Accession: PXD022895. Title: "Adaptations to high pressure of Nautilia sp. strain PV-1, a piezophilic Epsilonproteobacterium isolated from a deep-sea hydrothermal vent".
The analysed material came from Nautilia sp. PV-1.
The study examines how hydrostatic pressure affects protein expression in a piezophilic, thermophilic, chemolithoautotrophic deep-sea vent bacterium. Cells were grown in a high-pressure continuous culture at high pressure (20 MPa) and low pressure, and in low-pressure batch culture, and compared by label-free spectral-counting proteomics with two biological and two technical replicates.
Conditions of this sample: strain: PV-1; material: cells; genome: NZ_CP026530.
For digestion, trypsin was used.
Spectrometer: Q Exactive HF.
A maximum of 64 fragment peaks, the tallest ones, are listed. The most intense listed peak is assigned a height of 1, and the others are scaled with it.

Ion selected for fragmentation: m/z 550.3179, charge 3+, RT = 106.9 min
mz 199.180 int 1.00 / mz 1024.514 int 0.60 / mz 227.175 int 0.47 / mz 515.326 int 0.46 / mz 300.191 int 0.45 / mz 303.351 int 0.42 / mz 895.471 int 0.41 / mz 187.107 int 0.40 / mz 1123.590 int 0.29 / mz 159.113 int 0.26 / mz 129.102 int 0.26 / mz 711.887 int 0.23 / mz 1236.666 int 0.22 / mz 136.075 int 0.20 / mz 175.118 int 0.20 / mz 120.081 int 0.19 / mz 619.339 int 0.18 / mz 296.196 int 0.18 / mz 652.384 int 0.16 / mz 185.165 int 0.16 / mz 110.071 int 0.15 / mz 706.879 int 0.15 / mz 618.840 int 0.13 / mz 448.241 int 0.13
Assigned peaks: 175.118 y1; 515.326 y5; 652.384 y6; 895.471 y8; 448.241 y8²⁺; 1024.514 y9; 1123.590 y10; 1236.666 y11; 618.840 y11²⁺; 711.887 y13²⁺; 227.175 b2; 296.196 b3-H2O; 199.180 a2; 159.113 int. SV-CO; 187.107 int. SV; 300.191 int. ISV; 110.071 imm. H; 619.339 y11²⁺ isotope
Sequence: IISVIVENEHGVLAR
P(correct): 0.99
Modifications: none | Molecular formula: C73H125N21O22 | Monoisotopic mass: 1647.9308 Da | Precursor error: +0.6 ppm | Backbone bonds with an ion: 8 of 14 | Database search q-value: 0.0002